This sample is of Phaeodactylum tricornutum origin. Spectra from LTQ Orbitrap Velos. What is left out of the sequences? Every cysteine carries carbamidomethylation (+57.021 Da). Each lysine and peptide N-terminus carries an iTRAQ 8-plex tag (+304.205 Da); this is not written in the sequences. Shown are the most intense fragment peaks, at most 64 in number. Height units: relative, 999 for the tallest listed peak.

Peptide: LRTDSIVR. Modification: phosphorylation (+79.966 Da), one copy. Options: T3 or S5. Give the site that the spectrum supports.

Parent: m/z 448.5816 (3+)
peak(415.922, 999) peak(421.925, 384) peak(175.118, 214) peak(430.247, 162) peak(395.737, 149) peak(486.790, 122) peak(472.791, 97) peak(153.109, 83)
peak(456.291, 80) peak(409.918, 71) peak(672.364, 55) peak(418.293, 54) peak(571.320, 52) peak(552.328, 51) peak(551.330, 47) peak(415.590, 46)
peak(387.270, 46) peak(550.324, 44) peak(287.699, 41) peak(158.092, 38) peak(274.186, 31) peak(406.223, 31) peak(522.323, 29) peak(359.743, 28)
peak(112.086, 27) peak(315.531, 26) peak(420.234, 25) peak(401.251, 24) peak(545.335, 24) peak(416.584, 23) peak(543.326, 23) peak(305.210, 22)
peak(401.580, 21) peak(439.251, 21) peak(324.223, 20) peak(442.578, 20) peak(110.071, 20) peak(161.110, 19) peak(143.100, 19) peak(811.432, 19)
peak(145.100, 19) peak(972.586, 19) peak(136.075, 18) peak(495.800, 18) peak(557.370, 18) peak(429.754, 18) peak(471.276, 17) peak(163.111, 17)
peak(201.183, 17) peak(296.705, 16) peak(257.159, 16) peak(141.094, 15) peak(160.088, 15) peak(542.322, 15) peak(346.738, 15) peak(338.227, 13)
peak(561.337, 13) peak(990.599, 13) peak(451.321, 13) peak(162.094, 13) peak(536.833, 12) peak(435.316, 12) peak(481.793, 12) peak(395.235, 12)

S5 is the site: LRTDS[Phospho]IVR. A fit to b3 2+ at 338.227 and b4 2+ at 395.737 is obtained with S5 and not with T3.

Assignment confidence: high, 99%
Annotated peaks: precursor-H3PO4 3+ = 415.922; y1 = 175.118; b5-H3PO4 2+ = 430.247; b4 2+ = 395.737; b6-H3PO4 2+ = 486.790; y4-H3PO4 = 456.291; y6-H3PO4 = 672.364; b1 = 418.293; y5-H3PO4 = 571.320; y3 = 387.270; b2 2+ = 287.699; y1-NH3 = 158.092; y2 = 274.186; immonium R-NH3 = 112.086; intact tag = 305.210; precursor-H2O 3+ = 442.578; b2-NH3 = 557.370; y2-NH3 = 257.159; b3 2+ = 338.227